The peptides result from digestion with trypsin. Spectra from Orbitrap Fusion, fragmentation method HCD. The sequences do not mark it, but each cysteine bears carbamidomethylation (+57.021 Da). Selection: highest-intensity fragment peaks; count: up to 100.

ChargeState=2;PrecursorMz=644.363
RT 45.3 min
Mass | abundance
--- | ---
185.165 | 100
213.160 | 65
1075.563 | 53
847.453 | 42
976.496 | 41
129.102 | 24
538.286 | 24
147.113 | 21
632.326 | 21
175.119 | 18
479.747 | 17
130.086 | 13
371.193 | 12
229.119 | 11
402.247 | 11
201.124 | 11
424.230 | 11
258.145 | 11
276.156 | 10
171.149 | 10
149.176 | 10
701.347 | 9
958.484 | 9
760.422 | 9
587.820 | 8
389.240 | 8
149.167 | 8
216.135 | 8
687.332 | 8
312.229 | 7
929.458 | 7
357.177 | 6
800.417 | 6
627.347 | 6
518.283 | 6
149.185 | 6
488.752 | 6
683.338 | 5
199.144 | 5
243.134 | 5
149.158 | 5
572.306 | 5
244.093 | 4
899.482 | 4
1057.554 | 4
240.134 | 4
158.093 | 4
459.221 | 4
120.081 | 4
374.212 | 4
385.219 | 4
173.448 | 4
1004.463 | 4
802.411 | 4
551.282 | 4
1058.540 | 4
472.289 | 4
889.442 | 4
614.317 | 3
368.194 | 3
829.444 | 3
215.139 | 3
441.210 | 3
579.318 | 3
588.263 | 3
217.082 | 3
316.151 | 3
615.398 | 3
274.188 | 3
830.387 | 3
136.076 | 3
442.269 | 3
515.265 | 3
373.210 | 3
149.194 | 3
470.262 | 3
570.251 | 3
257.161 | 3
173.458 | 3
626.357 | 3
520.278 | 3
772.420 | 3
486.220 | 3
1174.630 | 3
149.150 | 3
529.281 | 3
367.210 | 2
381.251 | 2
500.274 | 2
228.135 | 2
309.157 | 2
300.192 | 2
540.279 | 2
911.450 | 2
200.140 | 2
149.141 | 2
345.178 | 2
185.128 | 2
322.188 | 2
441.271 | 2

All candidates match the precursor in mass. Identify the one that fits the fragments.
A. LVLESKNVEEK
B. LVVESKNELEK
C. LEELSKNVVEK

LVVESKNELEK, option B. Number of matched b and y ions: 8 for A, 18 for B and 5 for C.

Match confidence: 99%
Labelled peaks: 147.113 y1, 276.156 y2, 389.240 y3, 518.283 y4, 632.326 y5, 760.422 y6, 847.453 y7, 424.230 y7++, 976.496 y8, 488.752 y8++, 1075.563 y9, 538.286 y9++, 1174.630 y10, 587.820 y10++, 213.160 b2, 312.229 b3, 441.271 b4, 899.482 b8, 129.102 y1-H2O, 130.086 y1-NH3, 258.145 y2-H2O, 500.274 y4-H2O, 614.317 y5-H2O, 829.444 y7-H2O, 958.484 y8-H2O, 479.747 y8-H2O++, 1057.554 y9-H2O, 1058.540 y9-NH3, 529.281 y9-H2O++, 185.165 a2, 171.149 int. VV-CO, 199.144 int. VV, 201.124 int. VE-CO, 215.139 int. EL-CO, 216.135 int. SK, 217.082 int. ES, 229.119 int. VE, 243.134 int. EL, 244.093 int. NE, 316.151 int. VES, 345.178 int. ESK, 357.177 int. NEL, 459.221 int. ESKN, 486.220 int. NELE
Apparently also in the isolation window: EGVDSNTDSPIR, 2+, precursor 645.30. Ions: 175.119 y1, 472.289 y4, 802.411 y7, 889.442 y8, 1004.463 y9